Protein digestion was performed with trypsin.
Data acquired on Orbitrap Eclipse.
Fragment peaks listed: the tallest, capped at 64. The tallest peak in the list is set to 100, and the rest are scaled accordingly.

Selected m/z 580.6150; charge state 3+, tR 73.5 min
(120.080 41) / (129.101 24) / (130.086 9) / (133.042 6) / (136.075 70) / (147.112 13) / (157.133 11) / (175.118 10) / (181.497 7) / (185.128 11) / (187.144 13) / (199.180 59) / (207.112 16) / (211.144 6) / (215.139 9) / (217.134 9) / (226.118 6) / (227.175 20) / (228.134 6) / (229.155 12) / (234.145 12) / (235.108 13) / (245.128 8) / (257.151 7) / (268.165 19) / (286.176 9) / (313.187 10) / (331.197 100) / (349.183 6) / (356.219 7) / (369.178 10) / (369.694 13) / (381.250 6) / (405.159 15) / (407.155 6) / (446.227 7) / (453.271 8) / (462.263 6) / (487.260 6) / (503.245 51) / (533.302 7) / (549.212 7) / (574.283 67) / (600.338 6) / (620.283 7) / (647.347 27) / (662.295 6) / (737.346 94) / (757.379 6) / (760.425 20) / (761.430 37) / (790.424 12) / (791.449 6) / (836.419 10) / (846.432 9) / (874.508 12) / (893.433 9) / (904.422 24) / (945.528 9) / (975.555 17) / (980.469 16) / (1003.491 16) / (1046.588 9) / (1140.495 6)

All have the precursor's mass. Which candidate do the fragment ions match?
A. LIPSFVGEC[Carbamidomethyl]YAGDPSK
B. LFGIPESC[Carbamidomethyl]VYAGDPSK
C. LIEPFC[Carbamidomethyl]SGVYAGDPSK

Answer: C
For the b and y ions, the match counts are 10 for A, 11 for B and 18 for C.

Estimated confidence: 0.99
Assignments: 147.112 [y1] | 234.145 [y2] | 331.197 [y3] | 446.227 [y4] | 503.245 [y5] | 574.283 [y6] | 737.346 [y7] | 369.178 [y7++] | 836.419 [y8] | 893.433 [y9] | 980.469 [y10] | 1140.495 [y11] | 227.175 [b2] | 356.219 [b3] | 453.271 [b4] | 600.338 [b5] | 904.422 [b8] | 1003.491 [b9] | 129.101 [y1-H2O] | 130.086 [y1-NH3] | 313.187 [y3-H2O] | 199.180 [a2] | 207.112 [internal YA-CO] | 217.134 [internal PF-CO] | 235.108 [internal YA] | 245.128 [internal PF] | 405.159 [internal PFC[Carbamidomethyl]] | 407.155 [internal YAGD] | 549.212 [internal PFC[Carbamidomethyl]SG] | 120.080 [imm. F] | 133.042 [imm. C(cam)] | 136.075 [imm. Y]